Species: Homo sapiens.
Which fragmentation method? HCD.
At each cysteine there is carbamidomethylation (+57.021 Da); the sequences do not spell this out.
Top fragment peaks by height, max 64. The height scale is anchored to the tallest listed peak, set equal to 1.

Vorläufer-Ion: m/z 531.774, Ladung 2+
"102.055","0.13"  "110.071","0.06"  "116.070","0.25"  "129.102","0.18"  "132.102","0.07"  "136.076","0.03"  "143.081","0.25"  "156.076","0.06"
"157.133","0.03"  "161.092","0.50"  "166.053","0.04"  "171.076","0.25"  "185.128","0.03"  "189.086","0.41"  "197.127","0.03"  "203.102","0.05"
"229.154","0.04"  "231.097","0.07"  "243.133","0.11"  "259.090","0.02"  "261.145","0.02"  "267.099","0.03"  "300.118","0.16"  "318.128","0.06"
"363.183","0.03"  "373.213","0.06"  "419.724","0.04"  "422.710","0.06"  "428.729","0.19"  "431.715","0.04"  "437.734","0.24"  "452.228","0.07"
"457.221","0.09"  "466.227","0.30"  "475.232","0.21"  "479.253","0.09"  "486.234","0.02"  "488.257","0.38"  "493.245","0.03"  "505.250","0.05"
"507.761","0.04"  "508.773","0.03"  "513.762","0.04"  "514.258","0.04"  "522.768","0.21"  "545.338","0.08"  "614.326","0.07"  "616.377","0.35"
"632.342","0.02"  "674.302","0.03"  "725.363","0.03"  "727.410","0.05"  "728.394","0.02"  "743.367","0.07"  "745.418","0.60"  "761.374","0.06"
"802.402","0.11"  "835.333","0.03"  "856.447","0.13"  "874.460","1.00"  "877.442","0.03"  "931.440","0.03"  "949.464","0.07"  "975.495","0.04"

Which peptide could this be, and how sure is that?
{"STEEARKEL": "99%"}

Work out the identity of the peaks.
m/z 102.06: imm. E
m/z 132.10: y1
m/z 161.09: a2
m/z 171.08: b2-H2O
m/z 189.09: b2
m/z 203.10: int(TE-CO)
m/z 231.10: int(TE)
m/z 243.13: y2-H2O
m/z 259.09: int(EE)
m/z 261.15: y2
m/z 300.12: b3-H2O
m/z 318.13: b3
m/z 373.21: y6 2+
m/z 428.73: y7-H2O 2+
m/z 437.73: y7 2+
m/z 457.22: b8-H2O 2+
m/z 466.23: b8 2+
m/z 479.25: y8-H2O 2+
m/z 488.26: y8 2+
m/z 522.77: precursor-H2O 2+
m/z 545.34: y4
m/z 616.38: y5
m/z 674.30: b6
m/z 727.41: y6-H2O
m/z 728.39: y6-NH3
m/z 745.42: y6
m/z 802.40: b7
m/z 856.45: y7-H2O
m/z 874.46: y7
m/z 931.44: b8

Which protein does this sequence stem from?
Glucose-6-phosphate isomerase (GPI, P06744), residues 441 to 449.

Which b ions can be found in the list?
b2, b3, b6, b7 and b8.

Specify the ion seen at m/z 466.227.
Ion: b8 2+. m/z: 466.227. Corresponds to the first 8 residues (STEEARKE), charge 2+.